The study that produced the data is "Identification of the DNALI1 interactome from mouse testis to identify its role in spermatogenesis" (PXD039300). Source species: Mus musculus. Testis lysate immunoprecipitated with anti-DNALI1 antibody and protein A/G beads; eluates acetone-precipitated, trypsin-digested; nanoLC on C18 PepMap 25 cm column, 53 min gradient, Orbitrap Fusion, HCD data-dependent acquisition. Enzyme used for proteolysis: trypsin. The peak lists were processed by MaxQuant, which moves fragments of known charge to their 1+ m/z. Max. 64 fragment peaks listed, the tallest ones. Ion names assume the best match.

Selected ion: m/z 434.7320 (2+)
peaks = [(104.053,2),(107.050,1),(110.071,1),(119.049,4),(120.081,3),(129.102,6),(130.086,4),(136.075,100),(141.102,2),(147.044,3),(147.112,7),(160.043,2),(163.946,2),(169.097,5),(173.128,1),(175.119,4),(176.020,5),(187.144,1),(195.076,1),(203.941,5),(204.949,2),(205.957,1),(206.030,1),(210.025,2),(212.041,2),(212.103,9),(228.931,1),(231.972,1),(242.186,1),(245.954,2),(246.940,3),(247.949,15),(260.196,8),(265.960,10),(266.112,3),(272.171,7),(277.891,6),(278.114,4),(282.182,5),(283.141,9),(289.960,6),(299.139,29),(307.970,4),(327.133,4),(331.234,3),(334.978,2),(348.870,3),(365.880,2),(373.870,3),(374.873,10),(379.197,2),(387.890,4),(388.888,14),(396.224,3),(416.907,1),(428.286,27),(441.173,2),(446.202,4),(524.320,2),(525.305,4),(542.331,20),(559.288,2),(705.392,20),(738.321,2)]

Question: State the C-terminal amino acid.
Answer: Residue: lysine (K).

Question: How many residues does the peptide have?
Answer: 7 residues long.

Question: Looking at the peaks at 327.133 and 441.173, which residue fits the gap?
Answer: Spacing 114.040 -> asparagine (N), residue mass 114.043.

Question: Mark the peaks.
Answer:
y1	147.11
y2	260.20
y3	331.23
y4	428.29
y5	542.33
y6	705.39
b2	327.13
b3	441.17
y1-H2O	129.10
y1-NH3	130.09
y2-H2O	242.19
y5-NH3	525.31
a2	299.14
internal PA-CO	141.10
internal PA	169.10
internal NP	212.10
internal YN	278.11
internal PAL	282.18
internal NPA	283.14
internal NPAL	396.22
internal YNPA	446.20
Y immonium	136.08

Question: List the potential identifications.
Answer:
  YYNPALK, 99%

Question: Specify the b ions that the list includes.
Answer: b2 and b3.

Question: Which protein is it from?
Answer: Immunoglobulin heavy variable 8-8 (Ighv8-8, A0A0A6YXQ0), residues 79 to 85; it is shared, with other genes numbering 1.